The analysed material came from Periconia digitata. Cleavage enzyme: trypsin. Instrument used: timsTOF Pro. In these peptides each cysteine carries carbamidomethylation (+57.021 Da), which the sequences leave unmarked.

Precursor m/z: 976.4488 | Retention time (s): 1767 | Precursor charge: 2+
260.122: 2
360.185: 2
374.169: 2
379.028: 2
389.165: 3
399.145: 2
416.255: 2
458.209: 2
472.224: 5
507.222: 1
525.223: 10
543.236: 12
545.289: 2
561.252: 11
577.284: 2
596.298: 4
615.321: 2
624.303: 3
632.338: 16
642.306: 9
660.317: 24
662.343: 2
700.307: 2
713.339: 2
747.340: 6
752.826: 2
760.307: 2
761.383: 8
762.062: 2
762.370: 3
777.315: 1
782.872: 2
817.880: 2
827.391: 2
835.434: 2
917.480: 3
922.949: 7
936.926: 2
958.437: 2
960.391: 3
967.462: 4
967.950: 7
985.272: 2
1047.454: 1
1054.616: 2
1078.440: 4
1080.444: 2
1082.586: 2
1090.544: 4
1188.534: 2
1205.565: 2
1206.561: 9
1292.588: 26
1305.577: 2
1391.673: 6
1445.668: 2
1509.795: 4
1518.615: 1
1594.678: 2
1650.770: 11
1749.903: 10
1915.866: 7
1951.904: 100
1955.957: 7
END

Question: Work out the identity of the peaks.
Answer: y4 (416.255); y6 +SE (632.338); y7 +E (761.383); y10 +DTL (1090.544); y11 +D (1205.565); y12 +S (1292.588); y13 +V (1391.673); y16 +STA (1650.770); b4 (389.165); b6 +TA (561.252); b7 +V (660.317); b8 +S (747.340); b11 +DDT (1078.440); y6-NH3 (615.321); y11-NH3 (1188.534); y14-NH3 (1445.668); b6-H2O (543.236); b7-H2O (642.306); b15-H2O (1518.615); parent-H2O²⁺ (967.462); parent-NH3²⁺ (967.950); parent (1951.904); int(STA) (260.122)

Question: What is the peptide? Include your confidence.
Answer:
- DSVSTAVSDDTLESEGLAR - firm